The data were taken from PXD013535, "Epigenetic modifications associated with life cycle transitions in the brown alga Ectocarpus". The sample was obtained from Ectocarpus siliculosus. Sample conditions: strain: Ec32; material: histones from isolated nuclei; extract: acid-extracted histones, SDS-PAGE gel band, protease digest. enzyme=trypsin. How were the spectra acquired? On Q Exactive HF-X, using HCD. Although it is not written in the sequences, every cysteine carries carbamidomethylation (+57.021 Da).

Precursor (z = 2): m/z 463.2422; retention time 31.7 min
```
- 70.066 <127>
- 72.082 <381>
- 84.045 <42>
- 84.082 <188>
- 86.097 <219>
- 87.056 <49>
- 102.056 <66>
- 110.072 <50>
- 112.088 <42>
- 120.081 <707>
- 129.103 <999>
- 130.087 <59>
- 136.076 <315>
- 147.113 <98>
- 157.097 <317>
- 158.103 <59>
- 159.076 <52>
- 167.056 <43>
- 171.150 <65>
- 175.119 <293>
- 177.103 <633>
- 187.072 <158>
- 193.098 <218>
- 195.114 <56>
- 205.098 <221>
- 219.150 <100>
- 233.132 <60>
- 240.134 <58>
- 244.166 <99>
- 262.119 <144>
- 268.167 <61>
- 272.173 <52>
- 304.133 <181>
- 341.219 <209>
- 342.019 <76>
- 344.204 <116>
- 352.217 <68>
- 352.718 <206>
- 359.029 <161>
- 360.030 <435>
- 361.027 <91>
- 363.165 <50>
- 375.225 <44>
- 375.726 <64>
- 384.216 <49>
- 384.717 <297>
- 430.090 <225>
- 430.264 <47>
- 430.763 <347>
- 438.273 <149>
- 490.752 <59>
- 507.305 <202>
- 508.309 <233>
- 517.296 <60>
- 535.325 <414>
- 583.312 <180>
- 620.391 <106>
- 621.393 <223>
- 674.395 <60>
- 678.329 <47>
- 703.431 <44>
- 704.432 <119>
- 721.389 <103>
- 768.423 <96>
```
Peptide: GFGEPPPPK
Estimated probability: 0.99
Not ruled out: none in contention
Calculated monoisotopic mass: 924.4705 Da
Bonds covered: 7 of 8
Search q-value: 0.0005
Protein: Uncharacterized protein (Esi_0032_0127, D7FX62)
Location: 50-58
Observed mass: 924.470 Da
Order taken from the database: G1-F2
Annotation: 147.113 [y1+], 244.166 [y2+], 341.219 [y3+], 438.273 [y4+], 535.325 [y5+], 268.167 [y5++], 721.389 [y7+], 205.098 [b2+], 262.119 [b3+], 129.103 [y1-H2O+], 130.087 [y1-NH3+], 177.103 [a2+], 70.066 [imm(P)], 84.045 [imm(E-H2O)], 84.082 [imm(K-NH3)], 102.056 [imm(E)], 120.081 [imm(F)]